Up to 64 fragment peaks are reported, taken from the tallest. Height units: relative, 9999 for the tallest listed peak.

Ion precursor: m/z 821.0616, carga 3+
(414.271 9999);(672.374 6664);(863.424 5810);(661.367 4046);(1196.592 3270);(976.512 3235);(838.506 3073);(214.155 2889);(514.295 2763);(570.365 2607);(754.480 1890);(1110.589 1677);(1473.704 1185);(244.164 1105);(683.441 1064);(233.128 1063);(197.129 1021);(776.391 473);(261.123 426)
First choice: VC[+57.0215]SDALQTLGGYGYLSDFPLER (prob. 0.90)
Modifications: carbamidomethylation on C2 | Calculated monoisotopic mass: 2460.1631 Da | Precursor error: -0.1 ppm | Intensity explained: 38% | Source protein: 3-sulfinopropanoyl-CoA desulfinase (acd, Q88KS3) | Protein positions: 328-349 | Taxon: Pseudomonas putida | Measured neutral mass: 2460.163 Da | Stretches of unproven order: V1-L9, G10-Y12, G13-Y14, P19-R22
Fragment matches: 514.295 y4+, 661.367 y5+, 776.391 y6+, 863.424 y7+, 976.512 y8+, 1196.592 y10+, 1473.704 y13+

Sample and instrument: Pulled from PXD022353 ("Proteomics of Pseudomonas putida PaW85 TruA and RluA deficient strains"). The sample analysed here came from Pseudomonas putida KT2440. Conditions of this sample: strain: PaW85 (KT2440 isogenic); material: whole cells; genotype: truA deletion; medium: M9 glucose + casamino acids; time: mid-log phase. Protease for the digest: trypsin. Acquired on LTQ Orbitrap XL.